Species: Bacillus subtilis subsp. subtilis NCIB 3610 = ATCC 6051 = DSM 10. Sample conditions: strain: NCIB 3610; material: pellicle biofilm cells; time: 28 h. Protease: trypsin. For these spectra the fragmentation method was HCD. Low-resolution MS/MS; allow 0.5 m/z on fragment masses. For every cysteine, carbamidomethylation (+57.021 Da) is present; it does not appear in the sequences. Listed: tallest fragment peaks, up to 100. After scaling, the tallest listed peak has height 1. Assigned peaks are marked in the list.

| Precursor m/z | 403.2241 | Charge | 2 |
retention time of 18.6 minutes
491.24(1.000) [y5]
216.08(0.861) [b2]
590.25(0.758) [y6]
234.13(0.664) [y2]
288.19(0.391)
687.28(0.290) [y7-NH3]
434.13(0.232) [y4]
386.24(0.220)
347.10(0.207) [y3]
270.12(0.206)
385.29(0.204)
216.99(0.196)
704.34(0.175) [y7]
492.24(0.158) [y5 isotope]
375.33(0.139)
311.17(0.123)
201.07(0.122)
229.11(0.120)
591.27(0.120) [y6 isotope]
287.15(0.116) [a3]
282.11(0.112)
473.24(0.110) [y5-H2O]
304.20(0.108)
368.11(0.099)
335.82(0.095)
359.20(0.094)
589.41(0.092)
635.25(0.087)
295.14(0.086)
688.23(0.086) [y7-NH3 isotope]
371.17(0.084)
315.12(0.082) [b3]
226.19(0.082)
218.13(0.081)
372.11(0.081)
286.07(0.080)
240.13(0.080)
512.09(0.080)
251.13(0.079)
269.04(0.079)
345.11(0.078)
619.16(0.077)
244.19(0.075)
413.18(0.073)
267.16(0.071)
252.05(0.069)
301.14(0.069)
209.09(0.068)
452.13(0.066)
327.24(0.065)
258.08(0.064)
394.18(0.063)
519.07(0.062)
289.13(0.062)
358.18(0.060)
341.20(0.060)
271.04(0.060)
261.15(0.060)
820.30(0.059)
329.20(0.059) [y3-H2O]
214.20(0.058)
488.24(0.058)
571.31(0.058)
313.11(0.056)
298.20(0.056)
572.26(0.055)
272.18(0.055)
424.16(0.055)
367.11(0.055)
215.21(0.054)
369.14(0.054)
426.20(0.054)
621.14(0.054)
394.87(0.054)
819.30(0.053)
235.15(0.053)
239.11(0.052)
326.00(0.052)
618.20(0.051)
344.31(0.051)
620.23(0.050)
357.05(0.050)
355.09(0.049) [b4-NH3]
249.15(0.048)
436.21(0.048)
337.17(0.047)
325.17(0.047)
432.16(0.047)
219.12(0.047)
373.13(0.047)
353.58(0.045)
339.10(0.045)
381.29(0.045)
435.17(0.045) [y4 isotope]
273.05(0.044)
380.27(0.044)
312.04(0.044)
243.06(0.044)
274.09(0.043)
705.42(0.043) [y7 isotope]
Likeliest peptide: TNVGSISK
Estimated confidence: secure
Calculated monoisotopic mass: 804.4341 Da | Matched intensity: 44% | Bonds covered: 6 of 7 | Taxon: Bacillus subtilis | Order not fixed by the main ion series: S7-K8